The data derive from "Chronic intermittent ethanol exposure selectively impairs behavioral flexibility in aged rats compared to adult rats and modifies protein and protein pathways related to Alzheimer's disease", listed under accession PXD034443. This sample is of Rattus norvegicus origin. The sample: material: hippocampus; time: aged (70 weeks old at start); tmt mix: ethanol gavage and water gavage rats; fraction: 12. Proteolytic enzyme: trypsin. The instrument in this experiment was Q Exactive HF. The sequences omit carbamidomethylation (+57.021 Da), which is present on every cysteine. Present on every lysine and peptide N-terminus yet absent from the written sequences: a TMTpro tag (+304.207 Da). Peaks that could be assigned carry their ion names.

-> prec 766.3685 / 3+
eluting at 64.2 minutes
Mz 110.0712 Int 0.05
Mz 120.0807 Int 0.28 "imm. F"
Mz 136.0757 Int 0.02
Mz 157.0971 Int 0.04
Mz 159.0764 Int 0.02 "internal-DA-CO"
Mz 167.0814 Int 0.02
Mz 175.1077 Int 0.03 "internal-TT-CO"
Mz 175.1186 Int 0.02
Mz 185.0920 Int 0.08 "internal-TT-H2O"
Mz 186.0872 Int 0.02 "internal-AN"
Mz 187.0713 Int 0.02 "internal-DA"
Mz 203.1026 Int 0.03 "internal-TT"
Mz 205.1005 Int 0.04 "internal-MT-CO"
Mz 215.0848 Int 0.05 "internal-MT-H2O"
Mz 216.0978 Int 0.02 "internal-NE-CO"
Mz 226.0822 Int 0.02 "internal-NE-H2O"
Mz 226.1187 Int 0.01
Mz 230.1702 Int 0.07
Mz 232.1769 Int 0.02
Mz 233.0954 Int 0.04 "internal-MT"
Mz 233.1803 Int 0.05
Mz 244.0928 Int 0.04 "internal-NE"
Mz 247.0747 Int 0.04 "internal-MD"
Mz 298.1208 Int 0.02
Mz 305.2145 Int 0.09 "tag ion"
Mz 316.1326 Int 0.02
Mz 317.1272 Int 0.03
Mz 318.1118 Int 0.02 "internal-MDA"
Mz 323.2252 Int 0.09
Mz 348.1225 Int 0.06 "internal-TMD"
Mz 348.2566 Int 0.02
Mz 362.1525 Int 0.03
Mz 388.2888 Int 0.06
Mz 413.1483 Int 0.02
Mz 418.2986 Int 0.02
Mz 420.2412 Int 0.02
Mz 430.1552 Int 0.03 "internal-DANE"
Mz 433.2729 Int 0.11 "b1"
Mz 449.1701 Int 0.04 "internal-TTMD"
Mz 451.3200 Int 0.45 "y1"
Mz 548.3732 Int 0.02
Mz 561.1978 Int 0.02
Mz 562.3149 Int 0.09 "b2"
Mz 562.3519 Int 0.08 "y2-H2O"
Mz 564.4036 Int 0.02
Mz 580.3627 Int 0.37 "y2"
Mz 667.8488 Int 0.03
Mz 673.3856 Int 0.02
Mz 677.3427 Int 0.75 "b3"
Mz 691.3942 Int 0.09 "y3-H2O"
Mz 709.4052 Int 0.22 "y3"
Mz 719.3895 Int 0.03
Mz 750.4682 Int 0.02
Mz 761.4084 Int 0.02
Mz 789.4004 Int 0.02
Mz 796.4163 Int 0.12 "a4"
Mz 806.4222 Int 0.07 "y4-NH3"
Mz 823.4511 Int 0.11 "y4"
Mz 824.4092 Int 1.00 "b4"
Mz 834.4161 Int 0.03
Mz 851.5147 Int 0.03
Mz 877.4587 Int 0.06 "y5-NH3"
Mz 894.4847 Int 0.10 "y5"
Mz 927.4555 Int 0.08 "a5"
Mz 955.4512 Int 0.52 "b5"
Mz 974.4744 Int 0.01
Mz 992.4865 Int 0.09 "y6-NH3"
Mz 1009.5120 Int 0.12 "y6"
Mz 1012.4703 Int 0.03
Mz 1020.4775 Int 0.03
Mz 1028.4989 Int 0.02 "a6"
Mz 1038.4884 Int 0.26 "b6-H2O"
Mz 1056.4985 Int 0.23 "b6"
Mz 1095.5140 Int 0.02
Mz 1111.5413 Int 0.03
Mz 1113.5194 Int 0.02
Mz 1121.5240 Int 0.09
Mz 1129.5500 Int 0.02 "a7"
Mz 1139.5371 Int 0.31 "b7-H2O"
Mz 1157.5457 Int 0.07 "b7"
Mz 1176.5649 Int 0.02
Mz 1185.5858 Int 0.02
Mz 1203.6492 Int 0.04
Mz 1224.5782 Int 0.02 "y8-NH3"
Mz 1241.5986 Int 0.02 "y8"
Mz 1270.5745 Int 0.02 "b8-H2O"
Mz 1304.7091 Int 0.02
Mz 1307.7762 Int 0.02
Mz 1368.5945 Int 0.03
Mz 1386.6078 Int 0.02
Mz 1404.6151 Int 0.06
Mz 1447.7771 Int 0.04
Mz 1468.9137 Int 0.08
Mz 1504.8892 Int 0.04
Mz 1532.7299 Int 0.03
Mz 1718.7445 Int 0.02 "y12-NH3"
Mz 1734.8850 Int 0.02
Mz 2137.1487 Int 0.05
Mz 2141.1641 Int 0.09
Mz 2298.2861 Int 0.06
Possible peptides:
* QEDFMTTMDANEEK - almost certain
Mods: only the fixed ones | Chemical formula: C84[13C]14H155N19[15N]4O35S2 | Monoisotopic mass: 2296.0848 Da | Cleavages seen: 13 of 13 | Protein: Spectrin beta chain (Sptbn1, A6JQC5) | Residues the ladder does not order: none